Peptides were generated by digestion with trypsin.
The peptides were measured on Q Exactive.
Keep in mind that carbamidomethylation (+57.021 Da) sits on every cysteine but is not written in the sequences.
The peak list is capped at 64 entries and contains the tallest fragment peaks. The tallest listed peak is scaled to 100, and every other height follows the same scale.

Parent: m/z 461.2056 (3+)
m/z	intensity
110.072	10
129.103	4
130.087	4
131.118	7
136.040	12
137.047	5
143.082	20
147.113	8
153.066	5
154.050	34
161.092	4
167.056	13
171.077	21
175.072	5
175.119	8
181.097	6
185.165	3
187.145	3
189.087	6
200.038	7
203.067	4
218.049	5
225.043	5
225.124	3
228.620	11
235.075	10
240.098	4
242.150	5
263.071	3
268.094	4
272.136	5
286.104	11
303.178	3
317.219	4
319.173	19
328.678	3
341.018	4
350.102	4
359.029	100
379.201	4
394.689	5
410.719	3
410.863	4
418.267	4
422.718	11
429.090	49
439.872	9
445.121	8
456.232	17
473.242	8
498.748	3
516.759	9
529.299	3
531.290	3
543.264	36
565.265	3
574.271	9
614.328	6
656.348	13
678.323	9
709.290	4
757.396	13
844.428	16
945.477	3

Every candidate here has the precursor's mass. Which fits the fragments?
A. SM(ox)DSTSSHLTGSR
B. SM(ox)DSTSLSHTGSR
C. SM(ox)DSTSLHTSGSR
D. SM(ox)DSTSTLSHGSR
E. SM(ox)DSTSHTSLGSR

Final answer: D, SM(ox)DSTSTLSHGSR. Count of matched b and y ions: 12 for A, 12 for B, 12 for C, 18 for D and 12 for E.

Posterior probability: 0.99
Interpreted peaks: 175.119 is y1, 319.173 is y3, 456.232 is y4, 228.620 is y4^2, 543.264 is y5, 272.136 is y5^2, 656.348 is y6, 328.678 is y6^2, 757.396 is y7, 379.201 is y7^2, 844.428 is y8, 422.718 is y8^2, 945.477 is y9, 473.242 is y9^2, 516.759 is y10^2, 574.271 is y11^2, 235.075 is b2, 350.102 is b3, 565.265 is y11-H2O^2, 171.077 is b2-CH4SO, 286.104 is b3-CH4SO, 439.872 is precursor-CH4SO^3, 110.072 is Imm-H